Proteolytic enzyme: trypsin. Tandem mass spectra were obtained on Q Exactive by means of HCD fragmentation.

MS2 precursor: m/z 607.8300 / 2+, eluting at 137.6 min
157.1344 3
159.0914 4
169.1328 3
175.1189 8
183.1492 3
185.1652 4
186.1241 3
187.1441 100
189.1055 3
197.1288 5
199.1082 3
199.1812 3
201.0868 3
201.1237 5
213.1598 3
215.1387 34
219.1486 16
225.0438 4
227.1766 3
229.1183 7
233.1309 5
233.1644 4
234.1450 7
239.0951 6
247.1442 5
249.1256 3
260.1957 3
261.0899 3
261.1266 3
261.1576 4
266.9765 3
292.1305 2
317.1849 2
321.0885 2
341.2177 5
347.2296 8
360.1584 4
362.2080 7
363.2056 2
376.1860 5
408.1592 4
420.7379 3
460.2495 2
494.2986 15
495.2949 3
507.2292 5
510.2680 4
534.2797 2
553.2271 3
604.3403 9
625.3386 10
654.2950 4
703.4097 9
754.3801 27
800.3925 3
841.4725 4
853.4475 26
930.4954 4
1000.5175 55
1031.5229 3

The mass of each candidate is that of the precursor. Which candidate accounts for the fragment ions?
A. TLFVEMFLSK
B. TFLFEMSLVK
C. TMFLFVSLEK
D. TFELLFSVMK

TLFVEMFLSK, candidate A.

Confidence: 99%
Interpreted peaks: a2 (187.14); b2-H2O (197.13); int LS (201.12); b2 (215.14); int FV-CO (219.15); int VE (229.12); int LF-CO (233.16); y2 (234.15); int FV (247.14); int EM (261.09); int LF (261.16); y3 (347.23); int VEM (360.16); b3 (362.21); int FVE (376.19); int EMF (408.16); y4 (494.30); int FVEM (507.23); y5 (625.34); y6 (754.38); y7 (853.45); y8 (1000.52)